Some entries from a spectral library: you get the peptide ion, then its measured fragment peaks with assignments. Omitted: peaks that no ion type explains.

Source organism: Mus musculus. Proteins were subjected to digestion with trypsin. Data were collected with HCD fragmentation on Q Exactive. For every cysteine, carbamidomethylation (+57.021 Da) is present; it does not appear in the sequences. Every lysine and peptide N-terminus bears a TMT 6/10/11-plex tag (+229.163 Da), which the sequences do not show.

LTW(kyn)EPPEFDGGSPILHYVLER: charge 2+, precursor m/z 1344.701
110.072 / 0.12 <imm(H)>, 120.081 / 0.06 <imm(F)>, 136.076 / 0.02 <imm(Y)>, 175.119 / 0.15 <y1>, 183.149 / 0.06 <int. PI-28>, 199.108 / 0.04 <int. EP-28>,
211.144 / 0.02 <int. PI>, 223.156 / 0.02 <int. LH-28>, 227.103 / 0.09 <int. EP>, 230.170 / 1.00 <tag ion>, 251.150 / 0.06 <int. LH>, 292.129 / 0.02 <int. TW(kyn)>,
301.130 / 0.04 <int. HY>, 304.162 / 0.02 <y2>, 315.260 / 0.27 <a1>, 324.156 / 0.04 <int. EPP>, 343.255 / 0.51 <b1>, 414.214 / 0.04 <int. LHY>,
417.247 / 0.05 <y3>, 426.291 / 0.02 <b2-18>, 444.301 / 0.12 <b2>, 489.197 / 0.02 <int. PEFD>, 513.284 / 0.02 <int. LHYV>, 516.314 / 0.04 <y4>,
586.252 / 0.06 <int. PPEFD>, 616.368 / 0.09 <b3-18>, 634.377 / 0.46 <b3>, 679.376 / 0.09 <y5>, 735.425 / 0.29 <a4>, 763.420 / 0.47 <b4>,
816.437 / 0.10 <y6>, 929.524 / 0.04 <y7>, 963.492 / 0.04 <y17^2+>, 963.994 / 0.05 <y17^2+ iso1>, 1139.657 / 0.07 <y9>, 1340.730 / 0.13 <y12>,
1341.737 / 0.16 <y12 iso1>, 1455.755 / 0.02 <y13>, 1925.962 / 0.02 <y17>
Confidence in the match: 0.90

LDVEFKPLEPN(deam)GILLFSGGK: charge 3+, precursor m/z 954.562
120.081 / 0.05 <imm(F)>, 183.149 / 0.04 <int. PL-28>, 211.144 / 0.04 <int. PL>, 230.170 / 1.00 <tag ion>, 315.260 / 0.10 <a1>, 343.254 / 0.16 <b1>,
376.276 / 0.18 <y1>, 383.192 / 0.06 <int. PN(deam)GI>, 433.298 / 0.12 <y2>, 458.282 / 0.64 <b2>, 490.319 / 0.18 <y3>, 557.350 / 0.13 <b3>,
577.352 / 0.32 <y4>, 595.863 / 0.36 <b6^2+>, 634.375 / 0.04 <int. EFK>, 644.389 / 0.04 <b7^2+>, 658.397 / 0.04 <a4>, 686.392 / 0.24 <b4>,
700.933 / 0.15 <b8^2+>, 724.420 / 0.28 <y5>, 733.445 / 0.05 <int. VEFK>, 765.452 / 0.26 <b9^2+>, 805.470 / 0.05 <b10-17^2+>, 833.462 / 0.10 <b5>,
837.505 / 0.14 <y6>, 871.493 / 0.22 <b11^2+>, 871.994 / 0.26 <b11^2+ iso1>, 950.587 / 0.11 <y7>, 1013.088 / 0.04 <b14^2+>, 1120.694 / 0.29 <y9>,
1190.718 / 0.07 <b6>, 1235.716 / 0.04 <y10>, 1332.775 / 0.11 <y11>
Confidence in the match: 0.99

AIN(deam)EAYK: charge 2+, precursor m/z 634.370
102.056 / 0.02 <imm(E)>, 136.076 / 0.02 <imm(Y)>, 230.170 / 1.00 <tag ion>, 235.108 / 0.02 <int. AY>, 273.213 / 0.18 <a1>, 301.208 / 0.46 <b1>,
376.276 / 0.27 <y1>, 386.297 / 0.10 <a2>, 414.292 / 0.21 <b2>, 529.319 / 0.54 <b3>, 539.340 / 0.13 <y2>, 610.377 / 0.15 <y3>,
658.362 / 0.06 <b4>, 721.409 / 0.06 <y4-18>, 729.399 / 0.04 <b5>, 739.419 / 0.31 <y4>, 837.421 / 0.02 <y5-17>, 854.446 / 0.17 <y5>,
967.532 / 0.04 <y6>
Confidence in the match: 0.99